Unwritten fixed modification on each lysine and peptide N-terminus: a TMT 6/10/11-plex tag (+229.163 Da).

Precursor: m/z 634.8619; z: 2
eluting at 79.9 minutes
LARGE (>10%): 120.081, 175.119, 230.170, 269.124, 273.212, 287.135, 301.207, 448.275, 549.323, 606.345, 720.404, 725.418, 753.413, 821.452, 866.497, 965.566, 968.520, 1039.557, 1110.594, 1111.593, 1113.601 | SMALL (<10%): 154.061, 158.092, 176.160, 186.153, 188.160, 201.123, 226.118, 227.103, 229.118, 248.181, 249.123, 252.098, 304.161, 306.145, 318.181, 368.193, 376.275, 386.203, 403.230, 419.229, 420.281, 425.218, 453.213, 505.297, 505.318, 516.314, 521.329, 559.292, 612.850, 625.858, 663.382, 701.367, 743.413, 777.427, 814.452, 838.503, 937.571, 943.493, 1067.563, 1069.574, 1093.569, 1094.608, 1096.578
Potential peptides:
1. AFTGFIVER, probability 99%
Modified residues: only the fixed ones
Molecular formula: C57[13C]4H94N13[15N]O15
Precursor mass error: -2.8 ppm
Share of listed intensity explained: 70%
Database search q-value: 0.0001
Source protein: Medium-chain specific acyl-CoA dehydrogenase, mitochondrial (Mcad, Q9VSA3)
Residues: 214-222
Annotation: y1 at 175.119, y2 at 304.161, y3 at 403.230, y4 at 516.314, y5 at 663.382, y6 at 720.404, y7 at 821.452, y8 at 968.520, b1 at 301.207, b2 at 448.275, b3 at 549.323, b4 at 606.345, b5 at 753.413, b6 at 866.497, b7 at 965.566, b8 at 1094.608, y1-NH3 at 158.092, y2-NH3 at 287.135, y3-NH3 at 386.203, a1 at 273.212, a2 at 420.281, a3 at 521.329, a5 at 725.418, a6 at 838.503, a7 at 937.571, parent-H2O++ at 625.858, int(VE-CO) at 201.123, int(VE) at 229.118, int(FT) at 249.123, int(FTG) at 306.145, int(GFI) at 318.181, int(TGFI) at 419.229, int(FTGF) at 453.213, immonium F at 120.081, tag ion at 230.170

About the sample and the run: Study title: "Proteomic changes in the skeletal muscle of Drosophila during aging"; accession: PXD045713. Source species: Drosophila melanogaster. Experimental condition: run type: fraction series; strain: w1118; material: thorax (skeletal muscle), male; mixed conditions: age 1 week and 8 weeks; fraction: 6. Peptides were generated by digestion with trypsin. Note that the data were acquired on Orbitrap Fusion with HCD fragmentation.